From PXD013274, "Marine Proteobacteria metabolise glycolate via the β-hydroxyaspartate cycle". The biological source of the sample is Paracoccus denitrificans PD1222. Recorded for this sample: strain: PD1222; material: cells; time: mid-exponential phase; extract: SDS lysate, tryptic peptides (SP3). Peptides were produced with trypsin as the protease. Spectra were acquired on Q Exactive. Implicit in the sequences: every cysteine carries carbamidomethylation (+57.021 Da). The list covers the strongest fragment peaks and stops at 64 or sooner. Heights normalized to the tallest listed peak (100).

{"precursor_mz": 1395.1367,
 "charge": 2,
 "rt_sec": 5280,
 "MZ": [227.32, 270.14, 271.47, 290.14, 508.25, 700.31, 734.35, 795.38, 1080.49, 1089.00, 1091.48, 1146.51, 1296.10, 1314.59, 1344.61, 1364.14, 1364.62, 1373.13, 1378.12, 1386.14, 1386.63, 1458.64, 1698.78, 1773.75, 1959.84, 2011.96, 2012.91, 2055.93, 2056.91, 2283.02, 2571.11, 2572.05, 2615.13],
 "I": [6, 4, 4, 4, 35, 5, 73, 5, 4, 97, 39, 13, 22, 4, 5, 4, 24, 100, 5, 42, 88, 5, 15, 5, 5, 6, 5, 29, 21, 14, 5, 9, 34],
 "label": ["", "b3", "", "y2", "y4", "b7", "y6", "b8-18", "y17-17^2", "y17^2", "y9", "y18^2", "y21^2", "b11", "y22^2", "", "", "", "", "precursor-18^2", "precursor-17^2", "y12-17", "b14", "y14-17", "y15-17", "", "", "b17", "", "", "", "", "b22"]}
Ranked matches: {"TPAVEDSIWWENNRPMEPEAFDR": 0.99}
Mods: none
Theoretical neutral mass: 2788.2551 Da
Error: +1.3 ppm
Matched intensity: 73%
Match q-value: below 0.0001
Taxon: Paracoccus denitrificans
Neutral mass: 2788.259 Da